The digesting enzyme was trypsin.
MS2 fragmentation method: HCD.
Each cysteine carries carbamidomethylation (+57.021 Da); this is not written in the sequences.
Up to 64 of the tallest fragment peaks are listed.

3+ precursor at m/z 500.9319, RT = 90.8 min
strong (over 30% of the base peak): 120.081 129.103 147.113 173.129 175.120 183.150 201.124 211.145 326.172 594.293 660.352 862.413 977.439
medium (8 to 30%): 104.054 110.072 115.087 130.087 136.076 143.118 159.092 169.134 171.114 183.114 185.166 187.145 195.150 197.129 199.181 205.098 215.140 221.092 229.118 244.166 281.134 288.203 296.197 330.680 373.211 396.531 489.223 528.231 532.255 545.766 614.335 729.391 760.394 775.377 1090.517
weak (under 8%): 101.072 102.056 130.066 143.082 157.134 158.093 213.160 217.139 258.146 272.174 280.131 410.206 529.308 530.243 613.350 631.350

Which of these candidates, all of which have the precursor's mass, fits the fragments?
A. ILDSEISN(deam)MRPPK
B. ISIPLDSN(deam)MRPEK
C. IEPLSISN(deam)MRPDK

Answer: B (ISIPLDSN(deam)MRPEK). In terms of matched b and y ions, the counts are 3 for A, 13 for B and 2 for C.

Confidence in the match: 0.99
Peak assignments: 102.056 = E immonium; 104.054 = M immonium; 129.103 = y1-H2O+; 130.087 = y1-NH3+; 147.113 = y1+; 173.129 = a2+; 183.114 = b2-H2O+; 183.150 = internal IP-CO; 201.124 = b2+; 211.145 = internal IP; 229.118 = internal LD; 258.146 = y2-H2O+; 296.197 = b3-H2O+; 326.172 = internal PLD; 330.680 = y5++; 373.211 = y3+; 396.531 = y10+++; 489.223 = y8++; 528.231 = internal PLDSN(deam); 529.308 = y4+; 545.766 = y9++; 594.293 = y10++; 660.352 = y5+; 775.377 = y6+; 862.413 = y7+; 977.439 = y8+; 1090.517 = y9+